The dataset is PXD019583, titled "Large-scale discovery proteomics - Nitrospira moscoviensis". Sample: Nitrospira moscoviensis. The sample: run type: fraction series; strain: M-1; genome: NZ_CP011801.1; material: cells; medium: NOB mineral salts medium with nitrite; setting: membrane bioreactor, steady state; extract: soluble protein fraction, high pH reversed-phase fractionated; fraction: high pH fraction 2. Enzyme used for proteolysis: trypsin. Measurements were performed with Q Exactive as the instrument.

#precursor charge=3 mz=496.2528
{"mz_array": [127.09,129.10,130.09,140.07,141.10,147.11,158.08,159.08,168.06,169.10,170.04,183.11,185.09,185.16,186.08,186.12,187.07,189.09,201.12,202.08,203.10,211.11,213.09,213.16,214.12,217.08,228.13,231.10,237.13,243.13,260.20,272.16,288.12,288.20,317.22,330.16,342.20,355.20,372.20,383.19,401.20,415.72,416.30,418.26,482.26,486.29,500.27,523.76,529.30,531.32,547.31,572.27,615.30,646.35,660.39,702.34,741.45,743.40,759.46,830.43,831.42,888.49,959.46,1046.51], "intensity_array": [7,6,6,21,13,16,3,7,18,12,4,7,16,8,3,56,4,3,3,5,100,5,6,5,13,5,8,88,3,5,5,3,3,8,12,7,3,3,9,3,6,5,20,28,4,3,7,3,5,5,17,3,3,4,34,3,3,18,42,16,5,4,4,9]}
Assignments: 129.10 -> y(1)-H2O; 130.09 -> y(1)-NH3; 147.11 -> y(1); 186.12 -> a(2); 214.12 -> b(2); 372.20 -> y(6) 2+; 415.72 -> y(7) 2+; 416.30 -> y(3); 523.76 -> y(9) 2+; 531.32 -> y(4); 572.27 -> y(10)-NH3 2+; 646.35 -> y(5); 743.40 -> y(6); 830.43 -> y(7); 959.46 -> y(8); 1046.51 -> y(9)
Possible peptides:
- NVLNSESPDDIRK, 0.99
PTMs: none; Calculated mass: 1485.7423 Da; Mass error: -3.9 ppm; Matched intensity: 25%; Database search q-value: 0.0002; Organism: Nitrospira moscoviensis; Measured neutral mass: 1485.737 Da
Apparently also in the isolation window: TEVLETGIK/2 at m/z 495.28, with 231.10 -> b(2); 260.20 -> y(2); 317.22 -> y(3); 330.16 -> b(3); 418.26 -> y(4); 547.31 -> y(5); 660.39 -> y(6); 759.46 -> y(7)